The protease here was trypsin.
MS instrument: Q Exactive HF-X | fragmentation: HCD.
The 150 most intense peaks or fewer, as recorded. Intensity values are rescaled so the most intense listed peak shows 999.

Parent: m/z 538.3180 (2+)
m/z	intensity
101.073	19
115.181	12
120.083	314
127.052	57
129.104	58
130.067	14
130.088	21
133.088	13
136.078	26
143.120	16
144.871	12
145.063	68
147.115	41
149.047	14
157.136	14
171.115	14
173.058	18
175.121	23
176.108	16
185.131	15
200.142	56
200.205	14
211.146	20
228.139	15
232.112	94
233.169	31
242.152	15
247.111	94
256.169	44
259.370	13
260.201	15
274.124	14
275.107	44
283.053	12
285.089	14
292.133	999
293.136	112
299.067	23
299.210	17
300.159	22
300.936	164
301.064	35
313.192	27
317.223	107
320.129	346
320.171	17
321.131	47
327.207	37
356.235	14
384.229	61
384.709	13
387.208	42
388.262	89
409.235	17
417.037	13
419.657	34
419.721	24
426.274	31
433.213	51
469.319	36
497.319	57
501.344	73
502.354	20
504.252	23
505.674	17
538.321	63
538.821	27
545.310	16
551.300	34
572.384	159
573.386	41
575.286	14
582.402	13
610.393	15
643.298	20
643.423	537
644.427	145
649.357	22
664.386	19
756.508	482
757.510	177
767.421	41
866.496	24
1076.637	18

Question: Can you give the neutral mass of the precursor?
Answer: 1074.621 Da, i.e. (m/z − 1.00728) × 2.

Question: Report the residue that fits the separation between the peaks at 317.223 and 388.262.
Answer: The spacing comes out at 71.039. That corresponds to alanine (A), residue mass 71.037.

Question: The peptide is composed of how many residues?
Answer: It has 10 residues.

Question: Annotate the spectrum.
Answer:
147.115: y1 +K
260.201: y2 +L
317.223: y3 +G
388.262: y4 +A
501.344: y5 +L
572.384: y6 +A
643.423: y7 +A
756.508: y8 +I
173.058: b1 +(cam)-D
320.129: b2 +F
433.213: b3 +I
504.252: b4 +A
575.286: b5 +A
129.104: y1-H2O
130.088: y1-NH3
299.210: y3-H2O
145.063: a1
292.133: a2
538.321: precursor²⁺
143.120: internal-GL-CO
157.136: internal-IA-CO
171.115: internal-GL
185.131: internal-IA
242.152: internal-LAG
256.169: internal-IAA
313.192: internal-ALAG
327.207: internal-AALA
120.083: imm(F)
293.136: a2 13C
321.131: b2 13C
538.821: precursor²⁺ 13C
573.386: y6 13C
644.427: y7 13C
757.510: y8 13C

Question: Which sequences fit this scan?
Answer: (cam)-DFIAALAGLK
Certainty: very likely, 90%